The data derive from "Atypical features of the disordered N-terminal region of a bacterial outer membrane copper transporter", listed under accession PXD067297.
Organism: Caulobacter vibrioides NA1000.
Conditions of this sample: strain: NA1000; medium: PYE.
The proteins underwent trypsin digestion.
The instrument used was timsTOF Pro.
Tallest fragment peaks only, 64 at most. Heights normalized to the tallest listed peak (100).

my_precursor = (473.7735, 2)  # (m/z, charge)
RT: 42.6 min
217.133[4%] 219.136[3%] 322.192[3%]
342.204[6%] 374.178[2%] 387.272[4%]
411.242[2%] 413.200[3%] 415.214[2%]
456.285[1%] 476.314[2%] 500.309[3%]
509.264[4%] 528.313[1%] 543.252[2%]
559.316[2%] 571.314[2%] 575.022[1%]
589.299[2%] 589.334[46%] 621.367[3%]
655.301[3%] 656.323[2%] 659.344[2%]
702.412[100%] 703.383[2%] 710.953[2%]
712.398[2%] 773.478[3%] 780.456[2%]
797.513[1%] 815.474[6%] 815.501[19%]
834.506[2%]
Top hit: MLLDSVLR (prob. 99%)
Mass error: +0.7 ppm
Cleavages seen: 5 of 7
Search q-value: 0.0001
Source protein: UDP-N-acetylglucosamine 4,6-dehydratase/UDP-D-quinovosamine 4-dehydrogenase (CCNA_03316, A0A0H3CEK5)
Protein positions: 124-131
Taxon: Caulobacter vibrioides
Precursor neutral mass: 945.532 Da
Order not shown by the fragments: D4-S5, L7-R8
Assigned peaks:
342.204 internal-LLD
387.272 y3
589.334 y5
659.344 b6
702.412 y6
815.501 y7